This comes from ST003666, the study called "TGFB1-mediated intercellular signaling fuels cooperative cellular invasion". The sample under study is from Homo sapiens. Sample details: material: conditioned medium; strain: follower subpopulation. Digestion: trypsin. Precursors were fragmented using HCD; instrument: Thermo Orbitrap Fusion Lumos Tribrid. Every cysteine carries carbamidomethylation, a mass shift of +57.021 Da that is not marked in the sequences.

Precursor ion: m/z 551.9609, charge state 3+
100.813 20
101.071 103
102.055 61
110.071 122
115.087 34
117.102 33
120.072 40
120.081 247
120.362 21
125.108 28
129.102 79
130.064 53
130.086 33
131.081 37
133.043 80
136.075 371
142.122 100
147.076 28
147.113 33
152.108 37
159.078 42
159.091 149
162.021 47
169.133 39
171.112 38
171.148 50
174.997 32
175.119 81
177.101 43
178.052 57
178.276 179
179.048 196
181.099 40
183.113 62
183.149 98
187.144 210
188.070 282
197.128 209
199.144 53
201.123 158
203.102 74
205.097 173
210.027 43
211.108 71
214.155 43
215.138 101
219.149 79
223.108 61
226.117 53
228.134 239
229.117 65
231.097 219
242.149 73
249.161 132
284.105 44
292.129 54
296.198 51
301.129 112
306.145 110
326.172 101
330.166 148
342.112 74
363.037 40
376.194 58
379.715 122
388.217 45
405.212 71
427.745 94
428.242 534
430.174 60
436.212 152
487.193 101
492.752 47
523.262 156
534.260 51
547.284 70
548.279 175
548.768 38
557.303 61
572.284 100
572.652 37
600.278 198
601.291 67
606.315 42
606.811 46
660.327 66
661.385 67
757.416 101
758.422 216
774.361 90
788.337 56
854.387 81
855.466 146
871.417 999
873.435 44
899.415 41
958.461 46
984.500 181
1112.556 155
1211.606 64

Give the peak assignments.
175.12 y1 +R, 376.19 y3 +SN, 523.26 y4 +F, 660.33 y5 +H, 774.36 y6 +N, 871.42 y7 +P, 436.21 y7 2+, 984.50 y8 +L, 492.75 y8 2+, 1112.56 y9 +Q, 606.32 y10 2+ +V, 215.14 b2 +IT, 854.39 y7-NH3, 197.13 b2-H2O, 326.17 b3-H2O, 557.30 b10-H2O 2+, 187.14 a2, 330.17 int. TEV, 101.07 imm. Q, 102.06 imm. E, 110.07 imm. H, 120.08 imm. F, 606.81 y10 2+ iso1

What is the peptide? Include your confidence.
ITEVVQLPNHFSNR
Reliability: very high, 99%

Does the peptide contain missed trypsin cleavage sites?
Count: 0.

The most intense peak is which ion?
For m/z 871.417, the assignment is y7: the last 7 residues (PNHFSNR), charge 1+.

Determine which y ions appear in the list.
y1, y3, y4, y5, y6, y7, y8, y9 and y10.